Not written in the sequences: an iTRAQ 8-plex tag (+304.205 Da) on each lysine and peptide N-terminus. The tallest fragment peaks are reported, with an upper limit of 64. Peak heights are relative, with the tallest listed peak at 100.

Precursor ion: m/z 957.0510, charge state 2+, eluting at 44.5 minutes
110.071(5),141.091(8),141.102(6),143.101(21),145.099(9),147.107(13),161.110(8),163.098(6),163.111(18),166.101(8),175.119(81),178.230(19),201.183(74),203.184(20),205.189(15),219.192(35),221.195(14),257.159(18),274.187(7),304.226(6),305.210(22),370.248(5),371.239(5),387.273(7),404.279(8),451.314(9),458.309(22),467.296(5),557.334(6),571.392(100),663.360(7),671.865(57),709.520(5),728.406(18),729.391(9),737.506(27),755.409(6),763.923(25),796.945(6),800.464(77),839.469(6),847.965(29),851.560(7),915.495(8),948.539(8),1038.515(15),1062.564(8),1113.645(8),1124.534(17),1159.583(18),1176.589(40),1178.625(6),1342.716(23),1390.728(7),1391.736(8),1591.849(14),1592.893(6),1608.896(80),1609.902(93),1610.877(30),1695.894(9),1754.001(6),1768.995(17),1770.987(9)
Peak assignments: {"175.119": "y1", "274.187": "y2", "387.273": "y3", "458.309": "y4", "571.392": "y5", "800.464": "y7", "915.495": "y8", "1062.564": "y9", "1176.589": "y10", "737.506": "b1", "851.560": "b2", "1113.645": "b4", "1342.716": "b6", "671.865": "b6^2", "728.406": "b7^2", "763.923": "b8^2", "257.159": "y2-NH3", "370.248": "y3-NH3", "1159.583": "y10-NH3", "663.360": "b6-NH3^2", "755.409": "b8-NH3^2", "709.520": "a1", "948.539": "precursor-NH3^2", "305.210": "whole tag"}
Top hit: KNFDNDIALVR - 99%
Formula: C71[13C]14H141N23[15N]2O24 | Calculated monoisotopic mass: 1912.0992 Da | Share of listed intensity explained: 47% | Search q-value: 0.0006 | From protein: Complement C1s subcomponent (C1S, Q0VCX1) | Precursor neutral mass: 1912.087 Da | Stretches of unproven order: N5-D6

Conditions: Species: Bos taurus. enzyme=trypsin. Spectra were recorded on LTQ Orbitrap using HCD fragmentation.